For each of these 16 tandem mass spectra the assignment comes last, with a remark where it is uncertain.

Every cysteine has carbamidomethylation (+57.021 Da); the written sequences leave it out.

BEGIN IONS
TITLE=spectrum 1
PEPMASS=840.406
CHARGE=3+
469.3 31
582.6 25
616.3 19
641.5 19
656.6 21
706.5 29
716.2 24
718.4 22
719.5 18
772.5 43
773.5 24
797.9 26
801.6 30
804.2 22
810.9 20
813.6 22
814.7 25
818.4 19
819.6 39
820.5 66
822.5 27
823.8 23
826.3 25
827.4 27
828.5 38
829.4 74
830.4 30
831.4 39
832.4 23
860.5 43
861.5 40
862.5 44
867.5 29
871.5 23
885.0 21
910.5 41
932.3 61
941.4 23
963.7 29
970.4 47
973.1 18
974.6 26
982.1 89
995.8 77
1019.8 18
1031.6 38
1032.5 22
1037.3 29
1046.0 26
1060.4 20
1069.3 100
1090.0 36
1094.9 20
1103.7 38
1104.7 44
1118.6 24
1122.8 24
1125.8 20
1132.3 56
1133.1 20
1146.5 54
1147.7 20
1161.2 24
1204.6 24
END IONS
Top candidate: no reliable match

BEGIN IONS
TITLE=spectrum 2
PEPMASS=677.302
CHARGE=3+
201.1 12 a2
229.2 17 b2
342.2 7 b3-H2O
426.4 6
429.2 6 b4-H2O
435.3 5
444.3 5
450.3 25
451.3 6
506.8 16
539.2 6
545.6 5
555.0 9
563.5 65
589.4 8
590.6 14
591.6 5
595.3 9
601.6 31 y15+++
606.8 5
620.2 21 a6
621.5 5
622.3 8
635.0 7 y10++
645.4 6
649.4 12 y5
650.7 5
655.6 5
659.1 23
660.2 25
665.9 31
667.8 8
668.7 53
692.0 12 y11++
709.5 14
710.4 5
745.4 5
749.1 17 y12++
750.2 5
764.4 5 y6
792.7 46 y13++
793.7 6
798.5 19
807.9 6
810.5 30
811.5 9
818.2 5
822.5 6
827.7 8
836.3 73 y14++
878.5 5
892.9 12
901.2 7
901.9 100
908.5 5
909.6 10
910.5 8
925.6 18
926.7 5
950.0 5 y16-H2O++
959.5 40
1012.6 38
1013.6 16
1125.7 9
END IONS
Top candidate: IDMSSNNGCMRDPTLYR
Confidence: 0.90

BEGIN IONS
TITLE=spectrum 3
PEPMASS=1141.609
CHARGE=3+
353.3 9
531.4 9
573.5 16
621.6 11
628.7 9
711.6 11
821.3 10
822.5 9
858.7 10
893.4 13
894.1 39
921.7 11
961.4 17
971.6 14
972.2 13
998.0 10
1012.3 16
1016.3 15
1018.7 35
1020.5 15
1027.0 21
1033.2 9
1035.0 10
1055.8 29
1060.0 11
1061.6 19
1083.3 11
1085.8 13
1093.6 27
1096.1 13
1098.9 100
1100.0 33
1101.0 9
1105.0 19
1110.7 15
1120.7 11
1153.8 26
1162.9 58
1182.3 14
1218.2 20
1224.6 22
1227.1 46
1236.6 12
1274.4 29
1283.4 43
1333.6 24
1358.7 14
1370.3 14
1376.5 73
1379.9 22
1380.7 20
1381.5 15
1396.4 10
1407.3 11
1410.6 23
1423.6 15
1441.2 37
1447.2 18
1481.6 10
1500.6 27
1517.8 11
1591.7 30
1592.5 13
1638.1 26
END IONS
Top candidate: unassigned

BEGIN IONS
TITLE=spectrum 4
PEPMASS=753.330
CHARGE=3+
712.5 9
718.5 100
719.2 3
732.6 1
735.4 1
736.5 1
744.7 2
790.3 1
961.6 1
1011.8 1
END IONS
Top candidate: unknown

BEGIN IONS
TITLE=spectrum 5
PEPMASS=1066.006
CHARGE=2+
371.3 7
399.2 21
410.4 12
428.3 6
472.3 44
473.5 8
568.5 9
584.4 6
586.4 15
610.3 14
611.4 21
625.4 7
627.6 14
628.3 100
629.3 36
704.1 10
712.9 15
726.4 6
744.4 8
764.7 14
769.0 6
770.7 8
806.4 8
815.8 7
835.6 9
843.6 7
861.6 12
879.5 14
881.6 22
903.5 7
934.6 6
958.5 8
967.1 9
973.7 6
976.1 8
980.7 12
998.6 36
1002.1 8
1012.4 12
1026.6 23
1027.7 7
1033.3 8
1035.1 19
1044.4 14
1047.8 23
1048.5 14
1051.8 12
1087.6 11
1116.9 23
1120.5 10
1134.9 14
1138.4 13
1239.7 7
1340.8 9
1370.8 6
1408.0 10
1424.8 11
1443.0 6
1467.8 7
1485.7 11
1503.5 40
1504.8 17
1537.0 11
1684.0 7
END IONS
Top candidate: unidentified

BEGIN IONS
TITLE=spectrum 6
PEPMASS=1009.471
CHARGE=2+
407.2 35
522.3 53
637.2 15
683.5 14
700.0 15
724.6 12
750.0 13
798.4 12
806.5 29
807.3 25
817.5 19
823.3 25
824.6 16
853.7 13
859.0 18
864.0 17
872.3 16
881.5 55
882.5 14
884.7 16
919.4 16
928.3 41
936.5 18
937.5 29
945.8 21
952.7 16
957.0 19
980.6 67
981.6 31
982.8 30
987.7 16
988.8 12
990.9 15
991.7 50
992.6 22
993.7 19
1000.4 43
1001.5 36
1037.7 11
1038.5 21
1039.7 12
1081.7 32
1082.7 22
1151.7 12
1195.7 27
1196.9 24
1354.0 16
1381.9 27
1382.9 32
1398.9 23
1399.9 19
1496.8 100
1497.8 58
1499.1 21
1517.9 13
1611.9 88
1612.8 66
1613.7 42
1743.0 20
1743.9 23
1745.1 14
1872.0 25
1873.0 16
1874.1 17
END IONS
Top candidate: unknown

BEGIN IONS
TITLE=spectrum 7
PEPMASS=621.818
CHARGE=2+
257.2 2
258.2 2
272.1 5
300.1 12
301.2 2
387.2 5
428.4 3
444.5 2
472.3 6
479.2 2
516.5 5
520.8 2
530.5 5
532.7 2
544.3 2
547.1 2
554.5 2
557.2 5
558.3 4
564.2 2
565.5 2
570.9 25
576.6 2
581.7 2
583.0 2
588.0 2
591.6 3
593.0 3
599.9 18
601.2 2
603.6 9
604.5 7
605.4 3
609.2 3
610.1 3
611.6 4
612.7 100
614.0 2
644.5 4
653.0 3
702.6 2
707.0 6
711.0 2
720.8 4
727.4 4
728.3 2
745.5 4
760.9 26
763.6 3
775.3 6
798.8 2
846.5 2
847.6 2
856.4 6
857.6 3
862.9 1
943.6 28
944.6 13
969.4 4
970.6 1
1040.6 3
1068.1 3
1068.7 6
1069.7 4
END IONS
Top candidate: not identified

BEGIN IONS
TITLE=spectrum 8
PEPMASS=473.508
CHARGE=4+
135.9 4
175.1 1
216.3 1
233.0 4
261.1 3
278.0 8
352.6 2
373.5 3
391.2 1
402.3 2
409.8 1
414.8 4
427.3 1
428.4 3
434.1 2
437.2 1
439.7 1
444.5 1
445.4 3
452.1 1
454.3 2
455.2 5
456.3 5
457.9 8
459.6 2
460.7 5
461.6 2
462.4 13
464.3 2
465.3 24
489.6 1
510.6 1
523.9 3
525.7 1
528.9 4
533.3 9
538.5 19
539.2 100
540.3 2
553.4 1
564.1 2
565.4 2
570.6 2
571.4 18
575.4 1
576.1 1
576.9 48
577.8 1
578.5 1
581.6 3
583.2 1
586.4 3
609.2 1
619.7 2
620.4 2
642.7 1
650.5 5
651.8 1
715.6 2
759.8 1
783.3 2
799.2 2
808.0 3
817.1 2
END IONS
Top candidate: no reliable match

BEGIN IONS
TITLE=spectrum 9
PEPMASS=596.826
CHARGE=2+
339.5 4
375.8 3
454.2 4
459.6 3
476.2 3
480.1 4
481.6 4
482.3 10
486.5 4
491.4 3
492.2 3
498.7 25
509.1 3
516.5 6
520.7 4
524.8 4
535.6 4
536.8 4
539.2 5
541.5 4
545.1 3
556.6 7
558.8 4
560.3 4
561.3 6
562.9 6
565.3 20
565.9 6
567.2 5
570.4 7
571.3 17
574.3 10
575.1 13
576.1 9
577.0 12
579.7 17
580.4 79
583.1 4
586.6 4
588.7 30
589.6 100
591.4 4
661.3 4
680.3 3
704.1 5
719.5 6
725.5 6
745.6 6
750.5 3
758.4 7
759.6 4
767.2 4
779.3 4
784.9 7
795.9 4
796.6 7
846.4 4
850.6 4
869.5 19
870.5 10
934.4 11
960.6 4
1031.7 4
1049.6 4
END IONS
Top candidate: no confident match

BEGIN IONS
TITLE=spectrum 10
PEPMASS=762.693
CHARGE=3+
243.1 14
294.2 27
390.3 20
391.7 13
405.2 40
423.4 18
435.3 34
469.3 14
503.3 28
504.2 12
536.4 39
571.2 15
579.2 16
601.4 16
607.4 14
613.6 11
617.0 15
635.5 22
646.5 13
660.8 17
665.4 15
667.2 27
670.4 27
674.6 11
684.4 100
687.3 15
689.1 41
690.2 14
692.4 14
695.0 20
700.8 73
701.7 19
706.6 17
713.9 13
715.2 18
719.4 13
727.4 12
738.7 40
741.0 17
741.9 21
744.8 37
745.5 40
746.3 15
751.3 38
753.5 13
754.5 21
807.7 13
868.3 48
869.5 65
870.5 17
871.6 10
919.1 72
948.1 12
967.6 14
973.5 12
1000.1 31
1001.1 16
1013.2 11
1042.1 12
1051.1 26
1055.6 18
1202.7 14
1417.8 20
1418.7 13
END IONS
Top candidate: no peptide assigned

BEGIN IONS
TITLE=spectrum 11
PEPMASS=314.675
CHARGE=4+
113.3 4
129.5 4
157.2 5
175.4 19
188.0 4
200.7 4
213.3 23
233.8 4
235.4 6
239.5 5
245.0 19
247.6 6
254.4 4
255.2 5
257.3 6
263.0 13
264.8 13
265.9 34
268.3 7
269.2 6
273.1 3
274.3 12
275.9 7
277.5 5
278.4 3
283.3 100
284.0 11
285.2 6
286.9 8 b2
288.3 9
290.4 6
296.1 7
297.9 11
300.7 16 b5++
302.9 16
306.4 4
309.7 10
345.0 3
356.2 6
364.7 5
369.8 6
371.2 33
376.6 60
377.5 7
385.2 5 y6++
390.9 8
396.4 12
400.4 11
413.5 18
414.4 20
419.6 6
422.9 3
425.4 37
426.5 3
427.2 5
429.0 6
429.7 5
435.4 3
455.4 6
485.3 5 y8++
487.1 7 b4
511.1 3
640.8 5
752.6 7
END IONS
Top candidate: [+42.0106]-MLLSLKMSYK
Confidence: 0.60

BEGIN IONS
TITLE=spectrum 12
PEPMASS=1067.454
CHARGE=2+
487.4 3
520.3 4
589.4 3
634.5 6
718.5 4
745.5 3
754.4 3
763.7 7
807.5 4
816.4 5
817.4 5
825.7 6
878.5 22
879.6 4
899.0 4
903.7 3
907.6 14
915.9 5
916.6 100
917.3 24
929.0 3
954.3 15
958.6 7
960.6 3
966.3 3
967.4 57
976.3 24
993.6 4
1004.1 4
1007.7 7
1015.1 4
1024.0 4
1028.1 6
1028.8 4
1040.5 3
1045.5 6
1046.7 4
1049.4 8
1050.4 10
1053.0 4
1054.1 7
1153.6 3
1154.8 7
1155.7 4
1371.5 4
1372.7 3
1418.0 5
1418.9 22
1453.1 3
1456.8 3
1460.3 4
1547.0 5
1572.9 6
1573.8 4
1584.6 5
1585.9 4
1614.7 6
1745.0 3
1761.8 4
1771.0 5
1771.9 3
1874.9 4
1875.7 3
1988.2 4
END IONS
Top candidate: unknown

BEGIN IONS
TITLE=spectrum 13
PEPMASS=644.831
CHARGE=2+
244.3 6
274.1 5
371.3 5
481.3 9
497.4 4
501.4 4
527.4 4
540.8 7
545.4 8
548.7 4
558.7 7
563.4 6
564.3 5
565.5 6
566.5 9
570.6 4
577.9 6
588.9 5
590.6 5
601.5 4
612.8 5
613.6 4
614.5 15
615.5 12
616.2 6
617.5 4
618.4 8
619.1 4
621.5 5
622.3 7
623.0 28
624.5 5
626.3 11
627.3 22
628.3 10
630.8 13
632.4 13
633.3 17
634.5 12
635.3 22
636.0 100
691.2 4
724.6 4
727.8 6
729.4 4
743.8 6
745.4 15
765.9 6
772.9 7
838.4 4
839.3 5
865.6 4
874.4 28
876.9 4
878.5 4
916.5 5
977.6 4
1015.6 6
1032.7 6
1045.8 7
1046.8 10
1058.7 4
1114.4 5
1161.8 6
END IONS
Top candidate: none found

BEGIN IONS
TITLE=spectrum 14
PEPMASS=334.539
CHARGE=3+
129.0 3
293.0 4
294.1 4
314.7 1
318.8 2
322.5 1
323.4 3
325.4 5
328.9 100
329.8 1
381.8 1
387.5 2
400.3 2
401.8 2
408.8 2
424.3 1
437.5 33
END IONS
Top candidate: unidentified

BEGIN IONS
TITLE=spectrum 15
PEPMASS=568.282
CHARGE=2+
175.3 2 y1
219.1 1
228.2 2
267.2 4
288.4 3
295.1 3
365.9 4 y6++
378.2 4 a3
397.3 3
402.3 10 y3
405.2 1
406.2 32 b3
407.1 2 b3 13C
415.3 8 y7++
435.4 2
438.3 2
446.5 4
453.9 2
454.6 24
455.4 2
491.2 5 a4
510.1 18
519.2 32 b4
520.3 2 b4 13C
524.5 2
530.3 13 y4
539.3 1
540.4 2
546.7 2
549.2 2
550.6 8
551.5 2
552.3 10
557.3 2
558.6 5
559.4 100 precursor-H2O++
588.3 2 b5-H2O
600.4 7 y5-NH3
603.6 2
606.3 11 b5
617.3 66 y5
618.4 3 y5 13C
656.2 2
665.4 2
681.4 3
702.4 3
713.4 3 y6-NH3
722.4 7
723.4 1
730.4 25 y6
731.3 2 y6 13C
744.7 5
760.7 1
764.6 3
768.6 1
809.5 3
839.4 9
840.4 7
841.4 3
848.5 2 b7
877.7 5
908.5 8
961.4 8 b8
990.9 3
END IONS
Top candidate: [-17.0265]-CYVLSQNLR
Confidence: 0.99

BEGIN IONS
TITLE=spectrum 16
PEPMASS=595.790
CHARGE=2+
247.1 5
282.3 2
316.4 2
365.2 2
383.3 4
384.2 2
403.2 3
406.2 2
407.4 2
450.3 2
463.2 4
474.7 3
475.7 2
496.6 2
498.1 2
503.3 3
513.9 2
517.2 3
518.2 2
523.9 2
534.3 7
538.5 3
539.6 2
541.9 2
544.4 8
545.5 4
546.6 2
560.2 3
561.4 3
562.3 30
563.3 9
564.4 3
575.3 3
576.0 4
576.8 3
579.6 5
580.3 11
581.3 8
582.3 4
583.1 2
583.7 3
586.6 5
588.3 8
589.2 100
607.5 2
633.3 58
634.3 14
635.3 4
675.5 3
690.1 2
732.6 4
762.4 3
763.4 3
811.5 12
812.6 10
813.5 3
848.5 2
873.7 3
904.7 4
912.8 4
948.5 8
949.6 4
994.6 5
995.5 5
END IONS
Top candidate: unidentified

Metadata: The origin of the sample is Mus musculus. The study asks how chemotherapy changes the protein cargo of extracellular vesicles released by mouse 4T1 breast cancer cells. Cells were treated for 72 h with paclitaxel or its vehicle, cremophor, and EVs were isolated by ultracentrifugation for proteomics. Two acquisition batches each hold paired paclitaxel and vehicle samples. Acquired on LTQ Orbitrap Elite. The fragment scans are low resolution (about ±0.5 m/z).